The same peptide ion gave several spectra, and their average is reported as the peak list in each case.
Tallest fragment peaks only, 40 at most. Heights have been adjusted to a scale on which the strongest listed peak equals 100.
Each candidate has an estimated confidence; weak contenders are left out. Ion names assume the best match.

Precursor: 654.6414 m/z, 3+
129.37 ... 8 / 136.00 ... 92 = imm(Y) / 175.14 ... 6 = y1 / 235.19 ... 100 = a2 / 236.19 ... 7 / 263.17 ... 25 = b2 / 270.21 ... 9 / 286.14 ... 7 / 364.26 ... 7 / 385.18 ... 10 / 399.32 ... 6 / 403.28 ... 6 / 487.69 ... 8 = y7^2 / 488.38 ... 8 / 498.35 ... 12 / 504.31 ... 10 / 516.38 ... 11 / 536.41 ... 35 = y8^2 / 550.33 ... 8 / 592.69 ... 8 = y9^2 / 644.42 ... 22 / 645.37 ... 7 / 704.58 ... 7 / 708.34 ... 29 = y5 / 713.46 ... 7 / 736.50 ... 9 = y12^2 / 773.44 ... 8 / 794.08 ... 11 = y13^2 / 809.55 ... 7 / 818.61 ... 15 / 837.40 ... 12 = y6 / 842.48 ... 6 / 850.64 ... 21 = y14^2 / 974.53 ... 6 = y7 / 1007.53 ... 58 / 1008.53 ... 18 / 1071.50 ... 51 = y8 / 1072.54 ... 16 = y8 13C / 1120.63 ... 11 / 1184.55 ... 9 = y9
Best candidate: YVLDTSVLPHEPEC(+57.02)M(+15.99)R [99%]
Elemental formula: C84H132N22O28S2
Calculated monoisotopic mass: 1960.9023 Da
Share of listed intensity explained: 61%
Backbone bonds with an ion: 9 of 15
Order not shown by the fragments: Y1-V2, T5-V7, P12-M15

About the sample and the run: In terms of species, the sample is from Zea mays. Note that fragmentation was by HCD. Fragments were measured at unit resolution, so match them within 0.5 m/z.